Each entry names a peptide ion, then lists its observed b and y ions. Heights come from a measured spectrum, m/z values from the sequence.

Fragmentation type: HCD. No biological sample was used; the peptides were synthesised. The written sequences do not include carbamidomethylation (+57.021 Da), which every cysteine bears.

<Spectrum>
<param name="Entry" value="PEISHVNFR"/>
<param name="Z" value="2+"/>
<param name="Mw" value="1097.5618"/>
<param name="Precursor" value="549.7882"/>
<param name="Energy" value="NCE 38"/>
<mz>175.119 227.103 322.187 336.682 340.187 380.198 436.230 436.741 501.262 535.299 672.358 759.390 872.474 1001.516</mz>
<intensity>59 100 9 19 11 30 23 9 8 39 33 79 51 32</intensity>
<annotation>"y1" "b2" "y2" "y5^2+" "b3" "y6^2+" "y3" "y7^2+" "y8^2+" "y4" "y5" "y6" "y7" "y8"</annotation>
</Spectrum>

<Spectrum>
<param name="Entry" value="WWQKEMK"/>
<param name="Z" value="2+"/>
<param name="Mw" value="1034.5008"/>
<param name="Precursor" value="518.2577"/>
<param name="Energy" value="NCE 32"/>
<mz>147.113 278.153 373.166 407.196 425.218 535.291 663.349 758.362 849.429</mz>
<intensity>83 59 24 21 22 33 84 31 100</intensity>
<annotation>"y1" "y2" "b2" "y3" "y6^2+" "y4" "y5" "b5" "y6"</annotation>
</Spectrum>

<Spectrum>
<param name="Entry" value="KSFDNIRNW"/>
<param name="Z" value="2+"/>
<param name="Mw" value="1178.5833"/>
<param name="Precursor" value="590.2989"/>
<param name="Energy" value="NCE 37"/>
<mz>205.097 216.134 319.140 363.203 431.233 475.241 478.230 488.254 588.325 592.273 702.368 705.357 817.395 964.464 975.501 1051.496</mz>
<intensity>2 6 3 2 1 11 4 1 9 1 48 2 30 46 1 100</intensity>
<annotation>"y1" "b2" "y2" "b3" "b7^2+" "y3" "b4" "b8^2+" "y4" "b5" "y5" "b6" "y6" "y7" "b8" "y8"</annotation>
</Spectrum>

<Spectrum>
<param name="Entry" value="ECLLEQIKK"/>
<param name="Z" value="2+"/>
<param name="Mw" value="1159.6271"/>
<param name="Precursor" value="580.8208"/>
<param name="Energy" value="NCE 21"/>
<mz>147.113 275.208 290.081 403.165 645.393 758.477 871.561 886.434</mz>
<intensity>66 40 67 24 58 89 100 22</intensity>
<annotation>"y1" "y2" "b2" "b3" "y5" "y6" "y7" "b7"</annotation>
</Spectrum>

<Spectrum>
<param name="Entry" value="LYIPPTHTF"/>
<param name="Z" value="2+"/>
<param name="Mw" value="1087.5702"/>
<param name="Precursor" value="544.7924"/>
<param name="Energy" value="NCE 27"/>
<mz>166.086 277.155 350.177 390.239 406.719 602.293 699.346 812.430</mz>
<intensity>25 68 15 7 5 9 100 16</intensity>
<annotation>"y1" "b2" "y6^2+" "b3" "y7^2+" "y5" "y6" "y7"</annotation>
</Spectrum>

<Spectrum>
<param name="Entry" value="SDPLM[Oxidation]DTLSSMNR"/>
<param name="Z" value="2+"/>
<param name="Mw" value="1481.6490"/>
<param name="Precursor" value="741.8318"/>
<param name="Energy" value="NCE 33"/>
<mz>175.119 203.066 289.162 300.119 413.203 420.202 507.234 535.734 560.238 592.276 594.266 640.802 675.265 707.350 776.313 808.398 889.397 923.425 1070.460 1183.545 1280.597</mz>
<intensity>13 6 7 24 9 6 21 5 5 7 58 100 1 37 2 42 2 63 51 12 5</intensity>
<annotation>"y1" "b2" "y2" "b3" "b4" "y3" "y4" "y9^2+" "b5" "y10^2+" "y5" "y11^2+" "b6" "y6" "b7" "y7" "b8" "y8" "y9" "y10" "y11"</annotation>
</Spectrum>